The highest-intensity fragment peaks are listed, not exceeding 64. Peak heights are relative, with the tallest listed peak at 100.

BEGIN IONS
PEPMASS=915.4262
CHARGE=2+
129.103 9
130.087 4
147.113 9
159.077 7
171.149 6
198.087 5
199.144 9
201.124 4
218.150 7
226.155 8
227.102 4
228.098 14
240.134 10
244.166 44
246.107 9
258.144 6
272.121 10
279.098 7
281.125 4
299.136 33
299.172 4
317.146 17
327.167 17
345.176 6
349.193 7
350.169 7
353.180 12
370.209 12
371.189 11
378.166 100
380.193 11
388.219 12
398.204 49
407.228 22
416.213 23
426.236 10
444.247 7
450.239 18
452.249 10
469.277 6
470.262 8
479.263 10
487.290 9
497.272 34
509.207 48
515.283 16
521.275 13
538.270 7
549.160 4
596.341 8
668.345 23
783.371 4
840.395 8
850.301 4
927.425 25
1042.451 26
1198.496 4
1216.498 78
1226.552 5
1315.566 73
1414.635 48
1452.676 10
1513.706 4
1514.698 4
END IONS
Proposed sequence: ASGTVVVC(pam)DSGDFATMAK (prob. 90%)
Chemical formula: C76H124N20O28S2
Monoisotopic mass: 1828.8335 Da
Intensity explained: 62%
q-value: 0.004
Protein: Transaldolase (SMACR_05032, A0A8S9A325)
Neutral mass: 1828.838 Da
Assigned peaks:
ion	m/z
y(11)	1216.498
y(12)	1315.566
b(5)-H2O	398.204
y(13)	1414.635
b(6)-H2O	497.272
b(4)-H2O	299.136
y(10)	1042.451
y(9)	927.425
y(6)	668.345
b(5)	416.213
y(4)	450.239
b(4)	317.146
b(6)	515.283
SGT-H2O internal	228.098
y(5)	521.275
a(5)	388.219
GTV-H2O internal	240.134
VV internal	199.144
y(1)	147.113
a(6)	487.290
y(1)-H2O	129.103
SGT internal	246.107
b(7)-H2O	596.341
y(8)	840.395
y(3)	349.193
b(2)	159.077
y(2)	218.150
SGTV internal	345.176
VV-CO internal	171.149
GTV internal	258.144
b(3)-H2O	198.087
y(1)-NH3	130.087
y(7)	783.371
y(14)+i	1514.698
y(2)-NH3	201.124
y(11)-H2O	1198.496
y(14)	1513.706

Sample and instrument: organism=Sordaria macrospora. The proteins had been digested by trypsin. The instrument in this experiment was Q Exactive HF. Fragment m/z values are singly charged equivalents where a charge could be assigned, and as recorded otherwise.